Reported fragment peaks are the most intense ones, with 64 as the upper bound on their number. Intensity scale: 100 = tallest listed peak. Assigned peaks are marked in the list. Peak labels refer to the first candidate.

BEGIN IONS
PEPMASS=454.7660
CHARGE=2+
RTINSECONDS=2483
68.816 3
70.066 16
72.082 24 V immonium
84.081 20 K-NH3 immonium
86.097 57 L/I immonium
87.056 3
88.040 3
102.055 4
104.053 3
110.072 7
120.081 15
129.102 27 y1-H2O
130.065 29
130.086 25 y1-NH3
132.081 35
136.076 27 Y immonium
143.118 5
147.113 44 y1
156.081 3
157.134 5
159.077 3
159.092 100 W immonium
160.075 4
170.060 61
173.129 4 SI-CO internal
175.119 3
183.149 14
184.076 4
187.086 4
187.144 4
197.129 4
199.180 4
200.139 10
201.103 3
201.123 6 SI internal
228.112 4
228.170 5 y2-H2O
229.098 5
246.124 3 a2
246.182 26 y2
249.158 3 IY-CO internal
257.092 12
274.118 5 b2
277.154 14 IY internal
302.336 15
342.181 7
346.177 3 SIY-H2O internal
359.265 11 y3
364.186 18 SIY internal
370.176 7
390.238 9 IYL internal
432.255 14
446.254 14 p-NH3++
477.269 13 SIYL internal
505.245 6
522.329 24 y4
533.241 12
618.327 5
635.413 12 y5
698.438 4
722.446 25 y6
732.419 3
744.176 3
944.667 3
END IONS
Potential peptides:
#1 WSIYLVK, probability 99%
PTMs: none | Monoisotopic mass: 907.5167 Da | Error: +0.8 ppm | Cleavages seen: 6 of 6 | Source protein: Aspartate aminotransferase (QR46_2585, A0A132NTM9) | Organism: Giardia duodenalis

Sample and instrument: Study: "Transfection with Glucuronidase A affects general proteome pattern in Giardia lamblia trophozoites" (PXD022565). Organism of origin: Giardia duodenalis assemblage B. Protease for the digest: trypsin. Tandem mass spectra were obtained on Q Exactive HF by means of HCD fragmentation.